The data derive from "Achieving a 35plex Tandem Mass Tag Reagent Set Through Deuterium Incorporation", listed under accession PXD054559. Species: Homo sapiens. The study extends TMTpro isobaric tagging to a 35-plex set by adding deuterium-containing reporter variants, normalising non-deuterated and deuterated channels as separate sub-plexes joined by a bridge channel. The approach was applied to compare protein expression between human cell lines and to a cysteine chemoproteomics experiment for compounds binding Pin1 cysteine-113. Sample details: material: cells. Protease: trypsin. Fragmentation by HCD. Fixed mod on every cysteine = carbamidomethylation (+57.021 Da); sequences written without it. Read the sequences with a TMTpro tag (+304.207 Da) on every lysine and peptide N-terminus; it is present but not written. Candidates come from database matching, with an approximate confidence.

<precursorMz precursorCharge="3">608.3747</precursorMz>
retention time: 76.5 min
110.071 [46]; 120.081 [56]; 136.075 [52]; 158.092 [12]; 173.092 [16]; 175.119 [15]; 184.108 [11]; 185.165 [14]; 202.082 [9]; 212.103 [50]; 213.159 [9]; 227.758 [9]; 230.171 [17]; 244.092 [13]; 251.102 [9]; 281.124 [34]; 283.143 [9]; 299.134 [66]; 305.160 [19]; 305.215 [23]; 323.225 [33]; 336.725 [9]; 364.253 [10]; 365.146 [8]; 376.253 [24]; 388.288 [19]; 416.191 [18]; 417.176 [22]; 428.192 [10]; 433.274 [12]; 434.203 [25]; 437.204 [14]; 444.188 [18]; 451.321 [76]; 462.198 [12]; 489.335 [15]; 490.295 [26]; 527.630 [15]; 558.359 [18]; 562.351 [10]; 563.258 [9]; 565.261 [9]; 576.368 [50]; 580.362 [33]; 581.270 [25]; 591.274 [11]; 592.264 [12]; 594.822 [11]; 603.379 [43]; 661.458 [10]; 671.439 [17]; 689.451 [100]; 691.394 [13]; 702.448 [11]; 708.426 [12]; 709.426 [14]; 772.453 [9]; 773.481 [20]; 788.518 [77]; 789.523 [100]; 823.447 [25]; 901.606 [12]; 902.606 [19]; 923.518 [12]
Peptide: ALSLVIVDQEK
Certainty: secure
Mods: only the fixed ones
Formula: C70[13C]14H145N15[15N]4O24
Monoisotopic mass: 1822.1061 Da
Explained intensity: 33%
Backbone bonds with an ion: 10 of 10
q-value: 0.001
Protein: Structure-specific endonuclease subunit EME1 (EME1, Q96AY2)
Neutral mass: 1822.102 Da
Order taken from the database: none
Fragment matches:
689.451 → b4
788.518 → b5
451.321 → y1
576.368 → b3
580.362 → y2
823.447 → y4
376.253 → b1
305.215 → tag ion
558.359 → b3-H2O
671.439 → b4-H2O
489.335 → b2
691.394 → y3-NH3
901.606 → b6
708.426 → y3
661.458 → a4
562.351 → y2-H2O